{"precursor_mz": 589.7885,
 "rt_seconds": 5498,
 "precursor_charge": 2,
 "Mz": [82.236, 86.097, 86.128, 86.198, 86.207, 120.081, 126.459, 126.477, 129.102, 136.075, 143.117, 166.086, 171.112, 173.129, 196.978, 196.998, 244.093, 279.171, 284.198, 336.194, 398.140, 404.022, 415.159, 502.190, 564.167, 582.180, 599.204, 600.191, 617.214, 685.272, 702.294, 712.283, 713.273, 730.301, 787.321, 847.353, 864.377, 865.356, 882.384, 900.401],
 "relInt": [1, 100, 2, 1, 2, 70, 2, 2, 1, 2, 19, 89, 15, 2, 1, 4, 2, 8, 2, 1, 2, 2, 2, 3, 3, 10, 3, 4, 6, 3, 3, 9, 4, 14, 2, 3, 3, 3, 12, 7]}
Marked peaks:
immonium L/I	86.097
y(1)+	166.086
immonium F	120.081
internal-LG-CO	143.117
internal-LG	171.112
b(8)+	730.301
b(8)-H2O+	712.283
y(2)+	279.171
b(10)+	900.401
b(7)+	617.214
b(7)-NH3+	600.191
b(8)-NH3+	713.273
b(7)-H2O+	599.204
b(6)+	502.190
internal-NE	244.093
internal-LLG	284.198
y(3)+	336.194
Plausible peptides:
- SGGGNEDLLGLF (99%)
Mods: none | Precursor error: +0.8 ppm | Taxon: Sordaria macrospora | Precursor neutral mass: 1177.562 Da | Stretches of unproven order: S1-E6

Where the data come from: Origin (species): Sordaria macrospora. Sample details: strain: R19027 (wild type); genotype: wild type; genome: PRJNA391581; material: mycelium; time: 7 days; medium: BMM liquid medium; method: trypsin digestion, pH 8. Protease used: trypsin.